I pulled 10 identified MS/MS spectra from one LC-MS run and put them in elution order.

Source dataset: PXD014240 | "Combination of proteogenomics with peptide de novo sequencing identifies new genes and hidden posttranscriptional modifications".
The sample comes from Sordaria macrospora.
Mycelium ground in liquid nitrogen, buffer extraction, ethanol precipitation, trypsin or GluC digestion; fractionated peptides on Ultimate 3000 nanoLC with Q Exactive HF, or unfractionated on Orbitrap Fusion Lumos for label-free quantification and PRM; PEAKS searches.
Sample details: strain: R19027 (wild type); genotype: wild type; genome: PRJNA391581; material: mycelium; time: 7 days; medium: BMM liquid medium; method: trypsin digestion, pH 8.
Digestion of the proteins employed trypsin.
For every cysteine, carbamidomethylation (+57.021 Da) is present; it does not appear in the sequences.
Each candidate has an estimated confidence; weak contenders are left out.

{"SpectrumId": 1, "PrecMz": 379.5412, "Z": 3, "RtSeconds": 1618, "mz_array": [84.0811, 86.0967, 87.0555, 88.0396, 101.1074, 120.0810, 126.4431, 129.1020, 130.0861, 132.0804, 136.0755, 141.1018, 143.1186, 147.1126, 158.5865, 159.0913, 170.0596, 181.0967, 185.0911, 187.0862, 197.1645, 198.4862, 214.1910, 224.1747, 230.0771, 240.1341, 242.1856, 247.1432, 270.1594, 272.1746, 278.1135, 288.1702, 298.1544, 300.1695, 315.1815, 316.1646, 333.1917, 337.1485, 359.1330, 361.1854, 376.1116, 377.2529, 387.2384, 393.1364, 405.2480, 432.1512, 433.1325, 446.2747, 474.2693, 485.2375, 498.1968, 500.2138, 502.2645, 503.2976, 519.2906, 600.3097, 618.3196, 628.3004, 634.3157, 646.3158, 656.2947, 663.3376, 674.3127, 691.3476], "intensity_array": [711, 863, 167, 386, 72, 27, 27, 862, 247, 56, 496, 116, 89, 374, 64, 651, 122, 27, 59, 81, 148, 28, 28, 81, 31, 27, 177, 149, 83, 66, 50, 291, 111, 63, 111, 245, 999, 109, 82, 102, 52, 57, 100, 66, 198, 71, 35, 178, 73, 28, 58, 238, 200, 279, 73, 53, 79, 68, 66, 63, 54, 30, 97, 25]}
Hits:
1) KIYNDGLWK (prob. 0.99)
Chemical formula: C54H81N13O14 | Mass error: -0.7 ppm
Fragment assignments:
immonium K-17 84.0811
immonium L/I 86.0967
immonium N 87.0555
immonium D 88.0396
a1 101.1074
y1-18 129.1020
y1-17 130.0861
immonium Y 136.0755
y1 147.1126
y2-17^2 158.5865
immonium W 159.0913
a2 214.1910
b2-18 224.1747
internal-ND 230.0771
b2 242.1856
internal-LW-28 272.1746
internal-YN 278.1135
internal-LW 300.1695
y2-18 315.1815
y2-17 316.1646
y2 333.1917
a3 377.2529
b3-18 387.2384
internal-YND 393.1364
b3 405.2480
y3 446.2747
b4-17 502.2645
y4 503.2976
b4 519.2906
y5-18 600.3097
y5 618.3196
b5 634.3157
b6-17 674.3127

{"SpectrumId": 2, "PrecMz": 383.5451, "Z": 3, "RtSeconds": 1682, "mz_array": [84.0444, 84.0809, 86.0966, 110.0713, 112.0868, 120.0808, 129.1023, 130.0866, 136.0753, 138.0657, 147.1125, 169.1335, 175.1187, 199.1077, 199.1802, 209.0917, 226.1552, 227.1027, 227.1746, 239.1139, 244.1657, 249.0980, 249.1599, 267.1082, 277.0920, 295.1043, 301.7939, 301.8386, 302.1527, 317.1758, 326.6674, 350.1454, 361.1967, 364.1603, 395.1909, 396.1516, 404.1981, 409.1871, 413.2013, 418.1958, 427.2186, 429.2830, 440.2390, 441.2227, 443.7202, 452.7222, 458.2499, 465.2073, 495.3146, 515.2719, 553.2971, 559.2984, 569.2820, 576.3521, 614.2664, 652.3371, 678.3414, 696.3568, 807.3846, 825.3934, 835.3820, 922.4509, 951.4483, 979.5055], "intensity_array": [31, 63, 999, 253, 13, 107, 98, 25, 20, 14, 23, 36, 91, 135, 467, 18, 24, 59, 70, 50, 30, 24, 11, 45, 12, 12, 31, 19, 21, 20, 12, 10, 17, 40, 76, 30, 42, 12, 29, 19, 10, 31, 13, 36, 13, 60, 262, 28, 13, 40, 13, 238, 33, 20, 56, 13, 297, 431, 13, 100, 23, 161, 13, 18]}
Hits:
1) IIPEHTPWR (prob. 0.99)
Chemical formula: C54H81N15O13 | Mass error: -0.3 ppm
Fragment assignments:
immonium E-18 84.0444
immonium L/I 86.0966
immonium H 110.0713
immonium R-17 112.0868
y1 175.1187
internal-TP 199.1077
a2 199.1802
internal-PE-18 209.0917
internal-PE 227.1027
b2 227.1746
internal-HT 239.1139
internal-EH-18 249.0980
internal-EH 267.1082
y2 361.1967
internal-PEH 364.1603
y6-18^2 404.1981
y6^2 413.2013
y3-18 440.2390
y3-17 441.2227
y7-18^2 452.7222
y3 458.2499
internal-PEHT 465.2073
y4 559.2984
y5-18 678.3414
y5 696.3568
y6-18 807.3846
y6 825.3934
y7 922.4509

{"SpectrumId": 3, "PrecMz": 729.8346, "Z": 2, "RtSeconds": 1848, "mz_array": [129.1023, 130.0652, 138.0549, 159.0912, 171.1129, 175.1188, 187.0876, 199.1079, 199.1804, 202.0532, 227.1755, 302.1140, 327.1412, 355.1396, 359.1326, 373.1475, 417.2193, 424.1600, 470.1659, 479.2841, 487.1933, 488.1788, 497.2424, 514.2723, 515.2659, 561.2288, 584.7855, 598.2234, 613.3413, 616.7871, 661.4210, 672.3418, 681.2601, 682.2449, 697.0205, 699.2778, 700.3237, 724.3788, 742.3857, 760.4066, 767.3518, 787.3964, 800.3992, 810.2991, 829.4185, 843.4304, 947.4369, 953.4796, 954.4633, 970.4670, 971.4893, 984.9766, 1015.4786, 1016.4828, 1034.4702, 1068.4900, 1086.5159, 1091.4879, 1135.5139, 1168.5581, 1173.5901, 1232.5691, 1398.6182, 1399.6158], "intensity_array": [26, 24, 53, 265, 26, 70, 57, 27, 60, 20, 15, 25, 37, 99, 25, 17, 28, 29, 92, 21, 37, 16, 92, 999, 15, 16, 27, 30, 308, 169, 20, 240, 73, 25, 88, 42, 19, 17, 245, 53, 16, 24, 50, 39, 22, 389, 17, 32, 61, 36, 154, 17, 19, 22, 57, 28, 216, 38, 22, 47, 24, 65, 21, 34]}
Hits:
1) EGWDQTEVPNQR (prob. 0.99)
Chemical formula: C61H91N19O23 | Mass error: +0.8 ppm
Fragment assignments:
immonium W 159.0912
y1 175.1188
internal-WD 302.1140
b3-18 355.1396
internal-GWD 359.1326
b3 373.1475
y3 417.2193
b4-18 470.1659
internal-GWDQ 487.1933
b4 488.1788
y4-17 497.2424
y4 514.2723
b5-18 598.2234
y5 613.3413
b6-18 699.2778
y6-18 724.3788
y6 742.3857
y7 843.4304
y8-18 953.4796
y8-17 954.4633
y8 971.4893
y9 1086.5159
Likely co-fragmented peptide: ILPTSM(ox)QPASQNR [z=2] - b2 227.1755, y6 672.3418, b7 787.3964, y7 800.3992, y8 947.4369, y9 1034.4702, y10 1135.5139, y11 1232.5691

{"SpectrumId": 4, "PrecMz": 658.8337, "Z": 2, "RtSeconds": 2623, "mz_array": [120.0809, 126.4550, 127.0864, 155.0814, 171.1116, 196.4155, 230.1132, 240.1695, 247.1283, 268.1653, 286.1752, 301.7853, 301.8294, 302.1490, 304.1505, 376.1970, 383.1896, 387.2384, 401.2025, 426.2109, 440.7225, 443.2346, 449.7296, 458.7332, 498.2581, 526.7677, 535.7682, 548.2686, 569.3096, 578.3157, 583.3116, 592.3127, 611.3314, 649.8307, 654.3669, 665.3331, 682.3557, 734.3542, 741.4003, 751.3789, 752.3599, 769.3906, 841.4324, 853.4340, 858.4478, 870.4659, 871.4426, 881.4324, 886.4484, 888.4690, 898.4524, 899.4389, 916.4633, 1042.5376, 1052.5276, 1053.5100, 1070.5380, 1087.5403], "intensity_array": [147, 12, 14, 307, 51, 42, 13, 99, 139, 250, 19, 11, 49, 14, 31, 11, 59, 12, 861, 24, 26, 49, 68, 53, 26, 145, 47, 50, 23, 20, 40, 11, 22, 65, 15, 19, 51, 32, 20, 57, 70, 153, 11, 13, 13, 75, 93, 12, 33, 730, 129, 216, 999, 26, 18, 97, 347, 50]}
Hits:
1) QTGRPAASFPGLD (prob. 0.99)
Chemical formula: C57H89N17O19 | Mass error: +0.6 ppm
Fragment assignments:
immonium F 120.0809
internal-PG-28 127.0864
internal-PG 155.0814
internal-GL 171.1116
b2 230.1132
y2 247.1283
internal-PGL 268.1653
internal-FPG 302.1490
y3 304.1505
b8-18^2 376.1970
y4-18 383.1896
y4 401.2025
b4-17 426.2109
b4 443.2346
b9-18^2 449.7296
b9^2 458.7332
b10-18^2 498.2581
b11-18^2 526.7677
b11^2 535.7682
y5 548.2686
b12-18^2 583.3116
b12^2 592.3127
b6 611.3314
prec-18^2 649.8307
a7 654.3669
b7-17 665.3331
b7 682.3557
a8 741.4003
b8-18 751.3789
b8-17 752.3599
b8 769.3906
a9 888.4690
b9-18 898.4524
b9-17 899.4389
b9 916.4633
a11 1042.5376
b11-18 1052.5276
b11-17 1053.5100
b11 1070.5380
y11 1087.5403

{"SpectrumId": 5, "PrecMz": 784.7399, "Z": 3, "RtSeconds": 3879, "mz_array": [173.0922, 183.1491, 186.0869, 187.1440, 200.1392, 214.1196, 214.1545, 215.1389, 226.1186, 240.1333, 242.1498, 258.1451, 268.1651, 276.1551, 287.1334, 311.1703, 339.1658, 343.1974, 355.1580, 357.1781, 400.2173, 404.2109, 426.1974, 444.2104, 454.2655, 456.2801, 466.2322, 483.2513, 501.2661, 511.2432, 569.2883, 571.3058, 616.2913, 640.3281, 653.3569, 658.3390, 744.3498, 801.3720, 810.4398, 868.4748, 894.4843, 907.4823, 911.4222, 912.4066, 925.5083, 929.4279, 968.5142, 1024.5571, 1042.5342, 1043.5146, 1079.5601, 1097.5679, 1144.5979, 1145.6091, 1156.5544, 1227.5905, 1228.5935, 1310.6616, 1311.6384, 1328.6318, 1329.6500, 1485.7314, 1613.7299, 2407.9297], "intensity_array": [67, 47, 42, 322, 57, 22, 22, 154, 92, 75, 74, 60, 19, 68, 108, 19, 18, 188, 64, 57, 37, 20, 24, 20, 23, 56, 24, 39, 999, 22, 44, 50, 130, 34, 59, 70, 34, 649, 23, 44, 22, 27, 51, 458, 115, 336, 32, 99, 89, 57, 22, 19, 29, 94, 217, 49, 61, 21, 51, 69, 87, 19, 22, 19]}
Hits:
1) TLQLDSPIGVTANIQGQDPQEK (prob. 0.99)
Chemical formula: C100H166N28O37 | Mass error: +0.4 ppm
Fragment assignments:
internal-TA 173.0922
internal-AN 186.0869
a2 187.1440
internal-LQ-28 214.1545
b2 215.1389
internal-PQ 226.1186
internal-LQ 242.1498
y2-18 258.1451
internal-PIG 268.1651
y2 276.1551
internal-TAN 287.1334
b3 343.1974
internal-PQE 355.1580
internal-QLD 357.1781
internal-TANI 400.2173
y3 404.2109
internal-QLDS 444.2104
b4 456.2801
y4-18 483.2513
y4 501.2661
b5 571.3058
y5 616.2913
b6-18 640.3281
b6 658.3390
y6 744.3498
y7 801.3720
b8 868.4748
b9-18 907.4823
y8-18 911.4222
y8-17 912.4066
y8 929.4279
b10 1024.5571
y10 1156.5544
y11 1227.5905
y11+i 1228.5935
y12 1328.6318

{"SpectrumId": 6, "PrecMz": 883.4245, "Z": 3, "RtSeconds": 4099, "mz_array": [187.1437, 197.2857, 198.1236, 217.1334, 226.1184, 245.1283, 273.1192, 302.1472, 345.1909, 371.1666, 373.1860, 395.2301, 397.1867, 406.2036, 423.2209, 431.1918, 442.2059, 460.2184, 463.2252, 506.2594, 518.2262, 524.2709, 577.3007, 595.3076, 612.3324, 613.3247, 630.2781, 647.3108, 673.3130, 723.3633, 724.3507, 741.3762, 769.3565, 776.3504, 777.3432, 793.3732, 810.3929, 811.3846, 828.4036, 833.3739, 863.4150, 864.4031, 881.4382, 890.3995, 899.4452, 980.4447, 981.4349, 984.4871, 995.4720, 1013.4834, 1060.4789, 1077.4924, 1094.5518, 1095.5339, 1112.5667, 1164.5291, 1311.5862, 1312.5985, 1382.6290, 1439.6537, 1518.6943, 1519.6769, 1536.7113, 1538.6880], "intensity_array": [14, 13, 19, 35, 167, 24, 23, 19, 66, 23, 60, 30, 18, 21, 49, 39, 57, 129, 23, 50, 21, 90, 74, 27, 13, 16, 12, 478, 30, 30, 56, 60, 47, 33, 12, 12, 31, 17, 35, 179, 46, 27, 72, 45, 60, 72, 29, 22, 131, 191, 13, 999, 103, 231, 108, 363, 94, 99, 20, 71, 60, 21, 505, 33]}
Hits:
1) QPTITAESANVPGAFSPFGEPSGSGSR (prob. 0.99)
Chemical formula: C114H174N32O41 | Mass error: +0.1 ppm
Fragment assignments:
a2 198.1236
internal-PF-28 217.1334
b2 226.1184
internal-PF 245.1283
internal-SAN 273.1192
y3-17 302.1472
internal-PGAF 373.1860
y4 406.2036
b4-17 423.2209
internal-PFGE 431.1918
internal-PGAFS 460.2184
y5 463.2252
b5-17 524.2709
b6-17 595.3076
b6 612.3324
y7-17 630.2781
y7 647.3108
b7-18 723.3633
b7-17 724.3507
b7 741.3762
y8 776.3504
b8-18 810.3929
b8-17 811.3846
b8 828.4036
y9 833.3739
b9-18 881.4382
b9 899.4452
y10 980.4447
b10-18 995.4720
b10 1013.4834
y11-17 1060.4789
y11 1077.4924
b11-18 1094.5518
b11-17 1095.5339
b11 1112.5667
y12 1164.5291
y13 1311.5862
y13+i 1312.5985
y14 1382.6290
y15 1439.6537
y16-18 1518.6943
y16-17 1519.6769
y16 1536.7113

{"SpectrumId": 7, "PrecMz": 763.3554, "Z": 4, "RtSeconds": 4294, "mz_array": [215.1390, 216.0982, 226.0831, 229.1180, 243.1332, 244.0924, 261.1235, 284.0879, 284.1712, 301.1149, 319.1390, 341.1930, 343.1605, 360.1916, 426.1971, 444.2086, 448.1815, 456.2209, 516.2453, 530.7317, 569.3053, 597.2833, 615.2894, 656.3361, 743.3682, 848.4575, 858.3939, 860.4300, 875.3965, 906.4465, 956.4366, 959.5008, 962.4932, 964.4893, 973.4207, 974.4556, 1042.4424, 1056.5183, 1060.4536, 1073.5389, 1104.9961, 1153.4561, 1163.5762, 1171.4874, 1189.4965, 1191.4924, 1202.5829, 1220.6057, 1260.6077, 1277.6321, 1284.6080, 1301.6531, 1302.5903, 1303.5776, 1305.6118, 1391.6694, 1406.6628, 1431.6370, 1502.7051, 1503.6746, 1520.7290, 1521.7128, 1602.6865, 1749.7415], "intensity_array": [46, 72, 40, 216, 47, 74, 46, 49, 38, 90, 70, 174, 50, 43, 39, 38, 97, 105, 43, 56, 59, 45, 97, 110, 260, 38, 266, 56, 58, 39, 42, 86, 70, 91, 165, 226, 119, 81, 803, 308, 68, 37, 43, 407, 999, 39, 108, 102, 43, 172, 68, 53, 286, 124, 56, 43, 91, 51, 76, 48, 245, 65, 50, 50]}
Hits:
1) DLNTYVHPYVVFGNEIESDDSSLDGHK (prob. 0.99)
Chemical formula: C134H196N34O48 | Mass error: -0.5 ppm
Fragment assignments:
internal-EI-28 215.1390
internal-NT 216.0982
internal-NE-18 226.0831
b2 229.1180
internal-EI 243.1332
internal-NE 244.0924
internal-PY 261.1235
y2 284.1712
internal-GNE 301.1149
internal-FGN 319.1390
y3 341.1930
b3 343.1605
internal-PYV 360.1916
b4-18 426.1971
b4 444.2086
internal-FGNE 448.1815
y4 456.2209
y10^2 530.7317
y5 569.3053
y6 656.3361
y7 743.3682
y8 858.3939
y9 973.4207
y18^2 974.4556
y10-18 1042.4424
y10 1060.4536
y11-18 1171.4874
y11 1189.4965
b10 1202.5829
b11 1301.6531
y12 1302.5903
y15 1602.6865
y16 1749.7415

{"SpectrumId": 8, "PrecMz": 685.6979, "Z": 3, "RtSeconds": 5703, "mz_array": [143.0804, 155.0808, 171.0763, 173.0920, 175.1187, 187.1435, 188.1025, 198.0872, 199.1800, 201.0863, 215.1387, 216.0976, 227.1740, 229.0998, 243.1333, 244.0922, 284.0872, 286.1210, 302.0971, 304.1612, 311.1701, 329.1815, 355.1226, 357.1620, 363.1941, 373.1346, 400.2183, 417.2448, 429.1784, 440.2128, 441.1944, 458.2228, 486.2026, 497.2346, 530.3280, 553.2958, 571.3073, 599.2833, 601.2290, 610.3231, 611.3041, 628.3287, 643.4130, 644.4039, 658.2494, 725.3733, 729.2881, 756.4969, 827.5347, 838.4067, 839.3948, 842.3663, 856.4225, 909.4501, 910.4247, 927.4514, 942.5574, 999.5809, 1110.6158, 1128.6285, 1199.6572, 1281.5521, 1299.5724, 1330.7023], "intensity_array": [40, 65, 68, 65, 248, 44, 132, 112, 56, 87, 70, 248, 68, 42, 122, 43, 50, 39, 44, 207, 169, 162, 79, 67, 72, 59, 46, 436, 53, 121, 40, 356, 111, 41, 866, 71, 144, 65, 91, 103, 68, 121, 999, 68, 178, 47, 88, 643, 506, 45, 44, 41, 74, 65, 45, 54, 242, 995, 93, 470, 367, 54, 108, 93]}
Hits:
1) NTIEIGPMAEGDALLLLER (prob. 0.99)
Chemical formula: C89H151N23O30S | Mass error: +0.0 ppm
Fragment assignments:
internal-GP 155.0808
internal-AE-28 173.0920
y1 175.1187
internal-TI-28 187.1435
a2 188.1025
b2-18 198.0872
internal-LL-28 199.1800
internal-AE 201.0863
internal-TI 215.1387
b2 216.0976
internal-LL 227.1740
internal-PM 229.0998
internal-IE 243.1333
internal-GDA 244.0922
internal-EGD-18 284.0872
internal-GPM 286.1210
internal-EGD 302.0971
y2 304.1612
b3-18 311.1701
b3 329.1815
internal-AEGD 373.1346
y3-17 400.2183
y3 417.2448
internal-PMAE 429.1784
b4-18 440.2128
b4-17 441.1944
b4 458.2228
internal-PMAEG 486.2026
y4 530.3280
b5-18 553.2958
b5 571.3073
internal-PMAEGD 601.2290
b6-18 610.3231
b6-17 611.3041
b6 628.3287
y5 643.4130
y6 756.4969
y7 827.5347
b8-18 838.4067
b8-17 839.3948
b8 856.4225
b9-18 909.4501
b9-17 910.4247
b9 927.4514
y8 942.5574
y9 999.5809
y10-18 1110.6158
y10 1128.6285
y11 1199.6572
y12 1330.7023

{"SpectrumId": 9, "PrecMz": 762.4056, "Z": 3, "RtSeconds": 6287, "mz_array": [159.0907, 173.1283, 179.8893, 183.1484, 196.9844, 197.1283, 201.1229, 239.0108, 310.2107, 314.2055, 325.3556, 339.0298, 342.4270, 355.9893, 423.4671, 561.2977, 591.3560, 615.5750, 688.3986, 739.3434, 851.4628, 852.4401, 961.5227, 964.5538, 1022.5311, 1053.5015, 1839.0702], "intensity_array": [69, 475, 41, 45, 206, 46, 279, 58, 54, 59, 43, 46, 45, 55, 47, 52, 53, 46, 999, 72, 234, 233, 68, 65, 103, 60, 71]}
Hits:
1) SILSSATM(ox)WQSILYPPIFSK (prob. 0.90)
Chemical formula: C107H165N23O30S | Mass error: +6.0 ppm
Fragment assignments:
immonium W 159.0907
a2 173.1283
b2 201.1229
b3 314.2055
y5 591.3560
y6 688.3986
y7 851.4628
y8 964.5538

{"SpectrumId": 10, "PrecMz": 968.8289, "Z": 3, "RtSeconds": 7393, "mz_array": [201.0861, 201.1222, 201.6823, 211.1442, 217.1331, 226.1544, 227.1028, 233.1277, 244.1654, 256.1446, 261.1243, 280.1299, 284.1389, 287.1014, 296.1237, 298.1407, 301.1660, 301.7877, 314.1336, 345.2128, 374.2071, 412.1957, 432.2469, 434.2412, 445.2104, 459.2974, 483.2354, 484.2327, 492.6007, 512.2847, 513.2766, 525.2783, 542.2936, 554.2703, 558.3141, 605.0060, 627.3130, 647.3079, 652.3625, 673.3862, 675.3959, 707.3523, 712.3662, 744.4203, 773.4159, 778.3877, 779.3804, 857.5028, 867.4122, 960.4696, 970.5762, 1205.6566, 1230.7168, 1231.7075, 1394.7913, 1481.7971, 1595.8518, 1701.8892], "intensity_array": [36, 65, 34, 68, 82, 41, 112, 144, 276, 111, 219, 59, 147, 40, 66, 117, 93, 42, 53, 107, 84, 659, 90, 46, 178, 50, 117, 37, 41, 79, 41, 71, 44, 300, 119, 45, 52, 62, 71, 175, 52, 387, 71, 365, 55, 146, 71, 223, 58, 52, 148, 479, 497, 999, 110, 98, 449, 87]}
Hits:
1) (pyro)-QIPWQAAPESIGYSYPYILALQSPTK (prob. 0.85)
2) (pyro)-QIPWQAAPESIGYSYPYILALQSTPK (prob. 0.05)
Two adjacent residues could be the other way round.
Chemical formula: C138H202N30O39 | Mass error: -3.3 ppm
Fragment assignments (first sequence):
internal-APE-18 280.1299
internal-PES-18 296.1237
internal-APE 298.1407
internal-PES 314.1336
y3 345.2128
internal-PYI 374.2071
internal-PWQ 412.1957
y4 432.2469
internal-PWQA 483.2354
internal-IPWQ 525.2783
y5-18 542.2936
internal-PWQAA 554.2703
y6 673.3862
b6 707.3523
y7 744.4203
b7 778.3877
y8 857.5028
y9 970.5762
y11 1230.7168